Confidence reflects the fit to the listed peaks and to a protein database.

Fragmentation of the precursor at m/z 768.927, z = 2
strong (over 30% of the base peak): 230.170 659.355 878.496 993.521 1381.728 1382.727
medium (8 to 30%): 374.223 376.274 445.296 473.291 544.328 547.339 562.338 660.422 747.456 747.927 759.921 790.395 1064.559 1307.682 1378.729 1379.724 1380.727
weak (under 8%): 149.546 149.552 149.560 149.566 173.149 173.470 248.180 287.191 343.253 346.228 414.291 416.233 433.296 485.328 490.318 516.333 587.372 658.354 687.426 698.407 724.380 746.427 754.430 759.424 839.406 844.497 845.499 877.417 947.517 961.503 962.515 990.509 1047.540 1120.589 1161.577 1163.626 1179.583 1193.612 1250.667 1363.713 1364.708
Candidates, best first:
1. (tmt)-GSVAN(deam)MSLGGGK(tmt) [99%]
Modified residues: a TMT 6/10/11-plex tag on the N-terminus, deamidation on N5 and a TMT 6/10/11-plex tag on K12 | Chemical formula: C59[13C]8H115N15[15N]2O21S | Intensity explained: 61% | Bond coverage: 11 of 11 | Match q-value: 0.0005 | Residues the ladder does not order: none
Marked peaks: 230.170 -> whole tag, 287.191 -> b1, 346.228 -> a2, 374.223 -> b2, 376.274 -> y1, 433.296 -> y2, 445.296 -> a3, 473.291 -> b3, 490.318 -> y3, 516.333 -> a4, 544.328 -> b4, 547.339 -> y4, 659.355 -> b5, 660.422 -> y5, 747.456 -> y6, 759.921 -> p-H2O++, 790.395 -> b6, 878.496 -> y7, 962.515 -> a8, 990.509 -> b8, 993.521 -> y8, 1047.540 -> b9, 1064.559 -> y9, 1161.577 -> b11, 1163.626 -> y10, 1250.667 -> y11

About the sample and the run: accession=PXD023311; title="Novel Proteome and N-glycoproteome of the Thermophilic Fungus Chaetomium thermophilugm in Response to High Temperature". Sampled organism(s): Thermochaetoides thermophila. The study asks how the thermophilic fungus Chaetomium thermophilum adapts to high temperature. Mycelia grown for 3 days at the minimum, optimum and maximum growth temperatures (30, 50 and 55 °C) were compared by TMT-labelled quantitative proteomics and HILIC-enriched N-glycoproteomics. The digestion used trypsin. These are HCD spectra acquired on Q Exactive Plus.